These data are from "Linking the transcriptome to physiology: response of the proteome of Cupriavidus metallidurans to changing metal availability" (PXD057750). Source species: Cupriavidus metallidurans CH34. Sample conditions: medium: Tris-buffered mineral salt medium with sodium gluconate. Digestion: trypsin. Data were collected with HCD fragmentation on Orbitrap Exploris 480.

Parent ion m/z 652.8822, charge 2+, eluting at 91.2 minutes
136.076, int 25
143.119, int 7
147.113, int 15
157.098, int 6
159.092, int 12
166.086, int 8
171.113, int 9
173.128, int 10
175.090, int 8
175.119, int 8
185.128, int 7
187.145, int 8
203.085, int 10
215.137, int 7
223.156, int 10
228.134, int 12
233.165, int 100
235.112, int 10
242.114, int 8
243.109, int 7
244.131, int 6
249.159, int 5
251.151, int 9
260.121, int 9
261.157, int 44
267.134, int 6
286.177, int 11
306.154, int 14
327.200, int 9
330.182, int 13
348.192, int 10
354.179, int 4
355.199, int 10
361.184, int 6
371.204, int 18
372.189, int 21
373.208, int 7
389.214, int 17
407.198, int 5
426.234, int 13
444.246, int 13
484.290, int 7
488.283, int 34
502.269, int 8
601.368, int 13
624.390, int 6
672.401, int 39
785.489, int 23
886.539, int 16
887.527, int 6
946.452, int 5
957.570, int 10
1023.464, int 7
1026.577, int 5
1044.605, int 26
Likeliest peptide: LFSATIAIVQNK - 0.99
Modified residues: none
Chemical formula: C60H101N15O17
Mass error: -0.1 ppm
Share of listed intensity explained: 66%
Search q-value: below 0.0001
Protein match: Replicase protein (repA, Q1LB00)
Location: 196-207
Organism: Cupriavidus metallidurans
Neutral mass: 1303.750 Da
Order not shown by the fragments: L1-F2
Annotation: 147.113 -> y1 +K; 389.214 -> y3 +QN; 488.283 -> y4 +V; 601.368 -> y5 +I; 672.401 -> y6 +A; 785.489 -> y7 +I; 886.539 -> y8 +T; 957.570 -> y9 +A; 261.157 -> b2 +LF; 348.192 -> b3 +S; 1044.605 -> b10; 244.131 -> y2-NH3; 371.204 -> y3-H2O; 372.189 -> y3-NH3; 1026.577 -> y10-H2O; 330.182 -> b3-H2O; 502.269 -> b5-H2O; 233.165 -> a2; 185.128 -> internal-IA; 187.145 -> internal-TI-CO; 215.137 -> internal-TI; 228.134 -> internal-VQ; 242.114 -> internal-SAT-H2O; 243.109 -> internal-QN; 260.121 -> internal-SAT; 286.177 -> internal-ATI; 373.208 -> internal-SATI